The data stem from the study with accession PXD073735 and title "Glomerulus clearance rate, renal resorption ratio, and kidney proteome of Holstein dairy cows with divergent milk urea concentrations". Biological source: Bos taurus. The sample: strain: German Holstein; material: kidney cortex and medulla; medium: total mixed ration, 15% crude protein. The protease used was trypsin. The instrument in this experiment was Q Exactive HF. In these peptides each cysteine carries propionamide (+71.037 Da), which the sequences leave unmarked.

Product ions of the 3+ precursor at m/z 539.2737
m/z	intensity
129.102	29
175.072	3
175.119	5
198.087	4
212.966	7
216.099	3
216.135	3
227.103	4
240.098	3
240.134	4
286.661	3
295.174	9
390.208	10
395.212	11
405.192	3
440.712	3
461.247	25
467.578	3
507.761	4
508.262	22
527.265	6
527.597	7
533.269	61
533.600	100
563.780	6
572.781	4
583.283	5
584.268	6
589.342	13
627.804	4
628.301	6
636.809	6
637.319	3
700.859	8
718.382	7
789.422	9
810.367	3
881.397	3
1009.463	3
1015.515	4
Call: QSKQEPEAEKASQR (confident)
Monoisotopic mass: 1614.7962 Da | Share of listed intensity explained: 85% | Backbone bonds with an ion: 10 of 13 | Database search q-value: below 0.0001 | Organism: Bos taurus | Residues the ladder does not order: Q1-S2, P6-E7, S12-Q13
Interpreted peaks: 175.119 -> y1, 390.208 -> y3, 461.247 -> y4, 589.342 -> y5, 295.174 -> y5(2+), 718.382 -> y6, 789.422 -> y7, 395.212 -> y7(2+), 1015.515 -> y9, 508.262 -> y9(2+), 572.781 -> y10(2+), 636.809 -> y11(2+), 700.859 -> y12(2+), 467.578 -> y12(3+), 216.099 -> b2, 286.661 -> y5-17(2+), 563.780 -> y10-18(2+), 627.804 -> y11-18(2+), 628.301 -> y11-17(2+), 198.087 -> b2-18, 583.283 -> b5-18, 584.268 -> b5-17, 810.367 -> b7-17, 405.192 -> b7-18(2+), 881.397 -> b8-17, 440.712 -> b8-18(2+), 1009.463 -> b9-18, 533.269 -> precursor-18(3+), 533.600 -> precursor-17(3+), 216.135 -> internal-SK, 227.103 -> internal-EP